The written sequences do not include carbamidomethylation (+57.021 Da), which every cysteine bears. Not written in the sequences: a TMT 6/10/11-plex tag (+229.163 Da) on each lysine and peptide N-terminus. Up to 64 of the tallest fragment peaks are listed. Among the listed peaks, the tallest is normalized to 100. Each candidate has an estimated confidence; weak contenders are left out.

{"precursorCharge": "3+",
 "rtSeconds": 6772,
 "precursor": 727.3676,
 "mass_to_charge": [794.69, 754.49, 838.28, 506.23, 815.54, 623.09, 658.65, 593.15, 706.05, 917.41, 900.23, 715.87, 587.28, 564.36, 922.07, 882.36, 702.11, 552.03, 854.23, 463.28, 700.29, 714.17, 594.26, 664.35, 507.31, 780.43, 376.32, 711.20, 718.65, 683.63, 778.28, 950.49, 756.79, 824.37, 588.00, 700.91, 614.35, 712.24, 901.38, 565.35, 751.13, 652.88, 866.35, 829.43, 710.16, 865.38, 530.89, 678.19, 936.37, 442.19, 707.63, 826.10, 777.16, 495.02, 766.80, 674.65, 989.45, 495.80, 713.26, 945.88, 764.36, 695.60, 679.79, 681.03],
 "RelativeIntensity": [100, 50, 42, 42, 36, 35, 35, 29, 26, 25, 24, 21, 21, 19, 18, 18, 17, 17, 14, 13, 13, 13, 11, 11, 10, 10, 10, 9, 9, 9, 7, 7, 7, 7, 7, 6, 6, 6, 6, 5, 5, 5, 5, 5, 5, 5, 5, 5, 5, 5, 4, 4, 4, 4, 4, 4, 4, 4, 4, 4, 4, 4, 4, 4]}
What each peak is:
- 506.23: y4
- 593.15: y5 +S
- 664.35: y6 +A
- 778.28: y7 +N
- 865.38: y8 +S
- 936.37: y9 +A
- 614.35: b4
- 623.09: b10++
- 658.65: b11++ +A
- 702.11: b12++ +S
- 794.69: b14++ +NA
- 838.28: b15++ +S
- 587.28: b9++ or y12-H2O++
- 507.31: y4 13C
- 594.26: y5 13C
Assignment: AVDVPDYLAAASNASPSM(+15.99)R (99%)
Modifications: oxidation on M18
Calculated mass: 2179.0782 Da
Share of listed intensity explained: 43%
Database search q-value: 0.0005
Protein: Mercury methyltransferase HgcAB (PAPYR_7512, A0ABQ8UI74)
Protein positions: 160-178
Observed mass: 2179.081 Da

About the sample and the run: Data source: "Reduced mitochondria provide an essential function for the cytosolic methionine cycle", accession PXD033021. The biological material was derived from Paratrimastix pyriformis. The sample: material: cells; tmt channels: differential centrifugation subcellular fractions (LOPIT). enzyme=trypsin. MS2 spectra: CID, acquired on Orbitrap Fusion. Fragment tolerance: 0.5 m/z.